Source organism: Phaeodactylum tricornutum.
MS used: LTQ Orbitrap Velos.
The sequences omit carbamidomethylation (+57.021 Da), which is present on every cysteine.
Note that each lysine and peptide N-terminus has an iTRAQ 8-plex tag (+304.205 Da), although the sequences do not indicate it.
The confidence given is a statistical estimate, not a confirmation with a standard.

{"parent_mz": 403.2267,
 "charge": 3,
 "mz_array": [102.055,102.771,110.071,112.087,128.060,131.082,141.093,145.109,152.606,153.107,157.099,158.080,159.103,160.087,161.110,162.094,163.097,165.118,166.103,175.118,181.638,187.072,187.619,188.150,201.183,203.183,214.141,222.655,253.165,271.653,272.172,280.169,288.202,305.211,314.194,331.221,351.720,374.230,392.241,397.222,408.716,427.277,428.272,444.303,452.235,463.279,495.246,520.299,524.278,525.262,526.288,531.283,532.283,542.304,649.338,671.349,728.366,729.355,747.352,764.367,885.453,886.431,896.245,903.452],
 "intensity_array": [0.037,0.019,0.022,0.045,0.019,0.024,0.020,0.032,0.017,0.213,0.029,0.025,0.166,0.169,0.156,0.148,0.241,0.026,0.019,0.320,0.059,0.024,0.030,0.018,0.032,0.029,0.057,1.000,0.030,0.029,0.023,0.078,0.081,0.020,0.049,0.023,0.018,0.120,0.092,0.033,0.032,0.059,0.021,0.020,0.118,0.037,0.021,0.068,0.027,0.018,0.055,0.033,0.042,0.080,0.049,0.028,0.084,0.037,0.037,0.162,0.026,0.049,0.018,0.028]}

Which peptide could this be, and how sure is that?
SAGEDLRR (almost certain, 99%)

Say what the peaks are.
175.118 → y1 +R
331.221 → y2 +R
444.303 → y3 +L
222.655 → y3 2+
280.169 → y4 2+ +D
408.716 → y7 2+ +AGE
392.241 → b1 +S
463.279 → b2 +A
520.299 → b3 +G
649.338 → b4 +E
764.367 → b5 +D
314.194 → y2-NH3
427.277 → y3-NH3
214.141 → y3-NH3 2+
542.304 → y4-NH3
271.653 → y4-NH3 2+
671.349 → y5-NH3
728.366 → y6-NH3
397.222 → parent-H2O 3+
187.072 → internal GE
102.055 → immonium E
112.087 → immonium R-NH3
305.211 → tag ion